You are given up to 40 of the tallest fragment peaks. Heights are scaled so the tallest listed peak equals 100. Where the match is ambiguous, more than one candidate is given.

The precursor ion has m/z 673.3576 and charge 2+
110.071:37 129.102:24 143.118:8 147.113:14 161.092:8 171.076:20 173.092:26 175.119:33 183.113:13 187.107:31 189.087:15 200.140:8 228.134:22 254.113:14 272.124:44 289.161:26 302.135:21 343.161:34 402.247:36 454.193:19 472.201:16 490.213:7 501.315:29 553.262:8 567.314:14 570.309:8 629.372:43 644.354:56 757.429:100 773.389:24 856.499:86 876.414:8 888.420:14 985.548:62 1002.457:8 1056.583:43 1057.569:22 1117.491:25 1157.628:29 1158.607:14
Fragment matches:
| m/z | ion |
|---|---|
| 175.12 | y1 |
| 289.16 | y2 |
| 402.25 | y3 |
| 501.32 | y4 |
| 629.37 | y5 |
| 757.43 | y6 |
| 856.50 | y7 |
| 985.55 | y8 |
| 1056.58 | y9 |
| 1157.63 | y10 |
| 189.09 | b2 |
| 490.21 | b5 |
| 570.31 | y10-H2O^2+ |
| 171.08 | b2-H2O |
| 272.12 | b3-H2O |
| 343.16 | b4-H2O |
| 472.20 | b5-H2O |
| 161.09 | a2 |
| 173.09 | internal TA |
| 200.14 | internal VQ-CO |
| 228.13 | internal VQ |
| 302.14 | internal TAE |
ID: STTAEVQQVLNR
Confidence in the match: very high
Mods: none; Mass error: +0.7 ppm; Matched intensity: 67%; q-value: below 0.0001; From protein: RRM domain-containing protein (NEZAVI_LOCUS4000, A0A9P0E9J0); Taxon: Nezara viridula; Observed mass: 1344.701 Da; Order taken from the database: S1-T2

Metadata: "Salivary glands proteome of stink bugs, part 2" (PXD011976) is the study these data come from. Sample source (organism): Nezara viridula. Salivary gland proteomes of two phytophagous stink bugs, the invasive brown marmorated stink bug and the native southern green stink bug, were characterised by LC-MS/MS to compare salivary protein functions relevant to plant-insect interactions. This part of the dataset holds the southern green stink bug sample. Digestion of the proteins employed trypsin. What were the spectra measured on? Q Exactive Plus.